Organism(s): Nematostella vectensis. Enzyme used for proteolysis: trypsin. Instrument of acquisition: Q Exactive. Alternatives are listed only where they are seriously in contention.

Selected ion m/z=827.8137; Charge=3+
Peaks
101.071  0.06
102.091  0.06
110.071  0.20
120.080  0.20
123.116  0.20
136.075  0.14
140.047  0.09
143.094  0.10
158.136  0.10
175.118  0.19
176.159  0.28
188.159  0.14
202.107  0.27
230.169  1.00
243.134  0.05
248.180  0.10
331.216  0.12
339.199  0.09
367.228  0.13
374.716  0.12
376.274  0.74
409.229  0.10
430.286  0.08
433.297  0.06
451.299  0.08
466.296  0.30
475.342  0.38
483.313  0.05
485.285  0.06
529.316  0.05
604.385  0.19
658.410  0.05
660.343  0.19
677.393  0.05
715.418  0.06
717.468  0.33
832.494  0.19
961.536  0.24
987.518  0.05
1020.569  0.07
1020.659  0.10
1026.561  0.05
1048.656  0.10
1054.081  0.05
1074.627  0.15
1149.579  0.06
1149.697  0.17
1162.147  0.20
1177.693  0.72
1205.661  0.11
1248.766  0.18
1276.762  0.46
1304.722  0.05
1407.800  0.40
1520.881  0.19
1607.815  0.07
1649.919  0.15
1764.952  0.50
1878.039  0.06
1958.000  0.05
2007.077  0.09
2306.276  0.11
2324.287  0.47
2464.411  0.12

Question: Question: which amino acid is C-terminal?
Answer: Lysine, written K.

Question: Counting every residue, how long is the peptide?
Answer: Number of residues: 15.

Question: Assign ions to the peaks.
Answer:
m/z 376.274: y1
m/z 475.342: y2
m/z 604.385: y3
m/z 717.468: y4
m/z 832.494: y5
m/z 961.536: y6
m/z 1074.627: y7
m/z 1205.661: y8
m/z 1304.722: y9
m/z 331.216: b1
m/z 430.286: b2
m/z 451.299: b4^2
m/z 1048.656: b5
m/z 1177.693: b6
m/z 1276.762: b7
m/z 1407.800: b8
m/z 1520.881: b9
m/z 1649.919: b10
m/z 1764.952: b11
m/z 1878.039: b12
m/z 2007.077: b13
m/z 1020.659: a5
m/z 1149.697: a6
m/z 1248.766: a7
m/z 243.134: internal-LE
m/z 120.080: Imm-F
m/z 230.169: whole tag

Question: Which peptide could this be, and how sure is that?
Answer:
1) (+229.16)-TVNK(+229.16)FEVMLEDLEVK(+229.16) [almost certain]